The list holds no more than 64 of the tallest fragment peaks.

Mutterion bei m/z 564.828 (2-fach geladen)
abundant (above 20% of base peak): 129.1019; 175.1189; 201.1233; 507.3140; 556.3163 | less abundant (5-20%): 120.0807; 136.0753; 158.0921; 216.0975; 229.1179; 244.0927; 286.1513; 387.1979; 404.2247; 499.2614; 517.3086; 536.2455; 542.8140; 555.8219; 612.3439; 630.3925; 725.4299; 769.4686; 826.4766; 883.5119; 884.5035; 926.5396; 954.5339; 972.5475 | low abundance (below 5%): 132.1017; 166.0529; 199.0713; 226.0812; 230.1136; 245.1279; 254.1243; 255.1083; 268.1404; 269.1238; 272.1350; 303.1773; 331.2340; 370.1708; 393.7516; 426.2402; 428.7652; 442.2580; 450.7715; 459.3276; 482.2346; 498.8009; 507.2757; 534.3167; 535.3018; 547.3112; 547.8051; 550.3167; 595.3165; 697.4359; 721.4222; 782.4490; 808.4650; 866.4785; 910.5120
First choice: DLNRLITQR [near certain, 99%]
Modifications: none; Monoisotopic mass: 1127.6411 Da; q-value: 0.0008; Observed mass: 1127.641 Da; Stretches of unproven order: none
Fragment annotation: y8++ = 507.3140; y1 = 175.1189; a2 = 201.1233; prec-NH3++ = 556.3163; y5 = 630.3925; b8 = 954.5339; y7-NH3 = 883.5119; b6 = 725.4299; y3 = 404.2247; y4 = 517.3086; prec-H2O++ = 555.8219; b7 = 826.4766; y3-NH3 = 387.1979; b2 = 229.1179; y2-NH3 = 286.1513; y6-NH3 = 769.4686; a8 = 926.5396; b4 = 499.2614; y1-NH3 = 158.0921; b5 = 612.3439; a6 = 697.4359; b5-NH3 = 595.3165; b4-NH3 = 482.2346; internal TQ = 230.1136; y8-NH3++ = 498.8009; y2 = 303.1773; y7++ = 450.7715; y7-NH3++ = 442.2580; b7-H2O = 808.4650; y6++ = 393.7516

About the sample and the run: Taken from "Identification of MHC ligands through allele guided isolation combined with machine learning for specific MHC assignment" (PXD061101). Organism: Homo sapiens. The sample: strain: LP-1; material: cell line MHC class I immunopeptides; extract: 35% acetonitrile C18 elution. The experiment did not involve protease digestion of the sample. Mass spectrometer: Q Exactive. Fragmentation method: HCD.